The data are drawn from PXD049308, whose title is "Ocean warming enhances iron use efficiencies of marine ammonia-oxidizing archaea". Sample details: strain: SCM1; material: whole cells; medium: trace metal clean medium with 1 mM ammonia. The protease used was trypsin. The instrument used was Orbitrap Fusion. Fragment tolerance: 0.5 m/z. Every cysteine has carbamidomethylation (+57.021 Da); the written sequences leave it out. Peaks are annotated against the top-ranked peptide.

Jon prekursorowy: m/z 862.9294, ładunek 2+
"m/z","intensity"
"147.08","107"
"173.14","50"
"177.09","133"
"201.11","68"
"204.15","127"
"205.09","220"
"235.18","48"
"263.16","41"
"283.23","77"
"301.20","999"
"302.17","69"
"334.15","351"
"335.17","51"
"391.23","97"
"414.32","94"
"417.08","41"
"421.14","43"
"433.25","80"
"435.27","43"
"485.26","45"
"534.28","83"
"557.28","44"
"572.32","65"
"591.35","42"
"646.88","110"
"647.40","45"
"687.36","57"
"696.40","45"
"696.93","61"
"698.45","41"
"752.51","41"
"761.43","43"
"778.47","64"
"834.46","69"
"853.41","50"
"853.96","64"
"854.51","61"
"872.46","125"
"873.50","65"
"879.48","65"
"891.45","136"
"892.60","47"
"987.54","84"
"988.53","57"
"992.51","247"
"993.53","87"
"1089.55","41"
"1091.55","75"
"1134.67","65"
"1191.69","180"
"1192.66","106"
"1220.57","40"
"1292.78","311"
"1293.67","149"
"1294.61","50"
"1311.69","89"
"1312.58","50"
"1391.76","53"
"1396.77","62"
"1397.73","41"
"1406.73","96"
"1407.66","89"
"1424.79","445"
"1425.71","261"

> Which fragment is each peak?
147.08 [y(1) +K] | 204.15 [y(2) +G] | 301.20 [y(3) +P] | 414.32 [y(4) +I] | 872.46 [y(8)] | 987.54 [y(9) +D] | 1134.67 [y(10) +F] | 1191.69 [y(11) +G] | 1292.78 [y(12) +T] | 646.88 [y(12)²⁺] | 1391.76 [y(13) +V] | 696.40 [y(13)²⁺] | 834.46 [y(15)²⁺ +FE] | 205.09 [b(2) +GF] | 334.15 [b(3) +E] | 433.25 [b(4) +V] | 534.28 [b(5) +T] | 591.35 [b(6) +G] | 853.41 [b(8) +FD] | 1311.69 [b(12)] | 1424.79 [b(13) +I] | 283.23 [y(3)-H2O] | 485.26 [y(9)-H2O²⁺] | 687.36 [y(13)-H2O²⁺] | 1406.73 [b(13)-H2O] | 177.09 [a(2)] | 1396.77 [a(13)] | 853.96 [precursor-H2O²⁺] | 873.50 [y(8)+i] | 988.53 [y(9)+i] | 1192.66 [y(11)+i] | 1293.67 [y(12)+i] | 1312.58 [b(12)+i] | 1425.71 [b(13)+i]

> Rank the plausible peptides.
GFEVTGFDSENKIPGK
Certainty: confident
Other contenders: none in contention

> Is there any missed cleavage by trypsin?
The sequence shows 1: after K12.